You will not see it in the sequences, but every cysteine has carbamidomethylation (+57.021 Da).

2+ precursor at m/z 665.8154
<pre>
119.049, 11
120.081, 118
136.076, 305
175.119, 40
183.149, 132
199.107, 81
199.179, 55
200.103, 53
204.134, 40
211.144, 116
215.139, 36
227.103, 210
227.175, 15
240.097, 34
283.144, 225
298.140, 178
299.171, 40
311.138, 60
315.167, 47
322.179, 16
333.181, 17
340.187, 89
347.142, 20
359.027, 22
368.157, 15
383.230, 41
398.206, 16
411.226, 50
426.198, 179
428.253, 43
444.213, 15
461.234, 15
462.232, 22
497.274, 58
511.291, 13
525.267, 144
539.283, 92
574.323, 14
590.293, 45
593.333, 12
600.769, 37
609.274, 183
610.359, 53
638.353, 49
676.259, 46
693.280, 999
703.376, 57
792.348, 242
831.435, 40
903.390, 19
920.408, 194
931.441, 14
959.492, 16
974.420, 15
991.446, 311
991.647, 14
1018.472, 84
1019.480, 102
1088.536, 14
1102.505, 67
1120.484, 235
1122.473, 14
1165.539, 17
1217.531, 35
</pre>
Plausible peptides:
  LPEAQVPCTCR (very strong)
Chemical formula: C54H91N17O18S2
Calculated mass: 1329.6169 Da
Error: -0.5 ppm
Cleavages seen: 7 of 10
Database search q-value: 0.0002
Residues whose order the peaks leave open: P7-C10
Assigned peaks:
<pre>
119.049, 11 = unknown
120.081, 118 = unknown
136.076, 305 = unknown
175.119, 40 = y1
183.149, 132 = a2
199.107, 81 = int(PE-CO)
199.179, 55 = unknown
200.103, 53 = int(AQ)
204.134, 40 = unknown
211.144, 116 = b2
215.139, 36 = unknown
227.103, 210 = int(PE)
227.175, 15 = unknown
240.097, 34 = unknown
283.144, 225 = unknown
298.140, 178 = int(PEA)
299.171, 40 = int(AQV)
311.138, 60 = unknown
315.167, 47 = unknown
322.179, 16 = b3-H2O
333.181, 17 = unknown
340.187, 89 = b3
347.142, 20 = y5++
359.027, 22 = unknown
368.157, 15 = unknown
383.230, 41 = a4
398.206, 16 = unknown
411.226, 50 = b4
426.198, 179 = int(PEAQ)
428.253, 43 = unknown
444.213, 15 = unknown
461.234, 15 = unknown
462.232, 22 = unknown
497.274, 58 = unknown
511.291, 13 = a5
525.267, 144 = int(PEAQV)
539.283, 92 = b5
574.323, 14 = unknown
590.293, 45 = unknown
593.333, 12 = unknown
600.769, 37 = unknown
609.274, 183 = y10++
610.359, 53 = a6
638.353, 49 = b6
676.259, 46 = y5-NH3
693.280, 999 = y5
703.376, 57 = unknown
792.348, 242 = y6
831.435, 40 = unknown
903.390, 19 = y7-NH3
920.408, 194 = y7
931.441, 14 = unknown
959.492, 16 = unknown
974.420, 15 = y8-NH3
991.446, 311 = y8
991.647, 14 = unknown
1018.472, 84 = unknown
1019.480, 102 = unknown
1088.536, 14 = unknown
1102.505, 67 = unknown
1120.484, 235 = y9
1122.473, 14 = unknown
1165.539, 17 = unknown
1217.531, 35 = y10
</pre>

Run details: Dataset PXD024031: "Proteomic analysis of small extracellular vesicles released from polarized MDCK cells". The sample was obtained from Canis lupus familiaris. Sample conditions: strain: MDCK; material: small extracellular vesicles (100,000 g pellet) from conditioned medium; medium: culture medium without fetal bovine serum. Cleavage enzyme: trypsin. Source instrument: Q Exactive.